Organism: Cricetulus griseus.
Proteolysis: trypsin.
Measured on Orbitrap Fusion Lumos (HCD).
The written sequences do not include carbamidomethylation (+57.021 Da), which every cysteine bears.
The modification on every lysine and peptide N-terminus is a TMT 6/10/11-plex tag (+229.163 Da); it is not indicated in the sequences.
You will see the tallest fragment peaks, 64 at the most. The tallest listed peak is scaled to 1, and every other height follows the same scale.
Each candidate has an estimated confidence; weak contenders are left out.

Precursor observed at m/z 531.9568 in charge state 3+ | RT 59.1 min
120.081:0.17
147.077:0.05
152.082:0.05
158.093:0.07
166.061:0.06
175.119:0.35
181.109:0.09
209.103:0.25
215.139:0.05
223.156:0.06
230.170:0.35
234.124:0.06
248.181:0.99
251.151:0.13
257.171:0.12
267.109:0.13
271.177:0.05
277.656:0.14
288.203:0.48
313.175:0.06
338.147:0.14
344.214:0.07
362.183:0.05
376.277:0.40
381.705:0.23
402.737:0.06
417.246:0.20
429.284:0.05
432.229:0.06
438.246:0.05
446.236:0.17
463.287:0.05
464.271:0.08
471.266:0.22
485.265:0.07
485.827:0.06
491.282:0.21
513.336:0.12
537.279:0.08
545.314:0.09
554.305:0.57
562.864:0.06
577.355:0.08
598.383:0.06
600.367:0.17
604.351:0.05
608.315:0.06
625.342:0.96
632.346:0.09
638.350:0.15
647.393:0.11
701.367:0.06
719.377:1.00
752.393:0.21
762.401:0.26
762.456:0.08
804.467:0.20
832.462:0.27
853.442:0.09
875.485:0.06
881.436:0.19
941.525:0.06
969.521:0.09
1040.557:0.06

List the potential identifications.
SSLSDLHAHELR (prob. 0.99)

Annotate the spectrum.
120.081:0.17 ?
147.077:0.05 ?
152.082:0.05 ?
158.093:0.07 y1-NH3+
166.061:0.06 ?
175.119:0.35 y1+
181.109:0.09 internal HA-CO
209.103:0.25 internal HA
215.139:0.05 ?
223.156:0.06 internal LH-CO
230.170:0.35 whole tag
234.124:0.06 ?
248.181:0.99 ?
251.151:0.13 internal LH
257.171:0.12 ?
267.109:0.13 internal HE
271.177:0.05 y2-NH3+
277.656:0.14 y4++
288.203:0.48 y2+
313.175:0.06 y5++
338.147:0.14 internal AHE
344.214:0.07 ?
362.183:0.05 ?
376.277:0.40 ?
381.705:0.23 y6++
402.737:0.06 ?
417.246:0.20 y3+
429.284:0.05 ?
432.229:0.06 ?
438.246:0.05 y7++
446.236:0.17 ?
463.287:0.05 ?
464.271:0.08 ?
471.266:0.22 ?
485.265:0.07 b7++
485.827:0.06 ?
491.282:0.21 ?
513.336:0.12 ?
537.279:0.08 y4-NH3+
545.314:0.09 ?
554.305:0.57 y4+
562.864:0.06 ?
577.355:0.08 ?
598.383:0.06 ?
600.367:0.17 ?
604.351:0.05 b4+
608.315:0.06 y5-NH3+
625.342:0.96 y5+
632.346:0.09 ?
638.350:0.15 ?
647.393:0.11 ?
701.367:0.06 b5-H2O+
719.377:1.00 b5+
752.393:0.21 ?
762.401:0.26 y6+
762.456:0.08 ?
804.467:0.20 a6+
832.462:0.27 b6+
853.442:0.09 ?
875.485:0.06 y7+
881.436:0.19 ?
941.525:0.06 a7+
969.521:0.09 b7+
1040.557:0.06 b8+

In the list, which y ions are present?
y1, y2, y3, y4, y5, y6 and y7.

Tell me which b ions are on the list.
b4, b5, b6, b7 and b8.

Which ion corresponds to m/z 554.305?
The peak at m/z 554.305 is assigned to y4+, which represents the last 4 residues (HELR), charge 1+.